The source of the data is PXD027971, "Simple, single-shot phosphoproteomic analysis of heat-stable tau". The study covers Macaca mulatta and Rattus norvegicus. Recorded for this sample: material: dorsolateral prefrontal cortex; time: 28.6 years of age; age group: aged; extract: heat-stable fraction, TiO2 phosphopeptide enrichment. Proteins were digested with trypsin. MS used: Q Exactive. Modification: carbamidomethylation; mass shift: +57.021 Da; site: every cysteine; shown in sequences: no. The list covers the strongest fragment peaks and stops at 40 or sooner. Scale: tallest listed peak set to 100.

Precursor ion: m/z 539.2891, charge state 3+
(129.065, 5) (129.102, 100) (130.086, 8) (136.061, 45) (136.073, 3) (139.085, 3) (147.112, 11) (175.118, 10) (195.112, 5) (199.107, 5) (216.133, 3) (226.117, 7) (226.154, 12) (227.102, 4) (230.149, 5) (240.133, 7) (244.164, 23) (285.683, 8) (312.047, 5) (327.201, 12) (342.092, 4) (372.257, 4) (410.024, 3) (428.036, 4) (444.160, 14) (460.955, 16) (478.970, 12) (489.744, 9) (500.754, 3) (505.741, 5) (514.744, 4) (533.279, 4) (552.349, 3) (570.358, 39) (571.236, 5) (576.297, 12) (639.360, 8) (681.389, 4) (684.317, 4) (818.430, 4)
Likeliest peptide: EDDKTLSKEPTKPK, high, 90%
Formula: C69H118N18O26 | Calculated mass: 1614.8465 Da | Error: -0.6 ppm | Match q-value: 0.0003 | Neutral mass: 1614.845 Da
Annotated peaks: 129.10 y1-H2O, 570.36 y5, 244.16 y2, 226.15 y2-H2O, 327.20 internal-PTK, 147.11 y1, 285.68 y5++, 130.09 y1-NH3, 571.24 b5-H2O, 533.28 parent-H2O+++, 684.32 b6-H2O, 681.39 y6-H2O, 342.09 b3-H2O, 514.74 b9-H2O++, 372.26 y3, 552.35 y5-H2O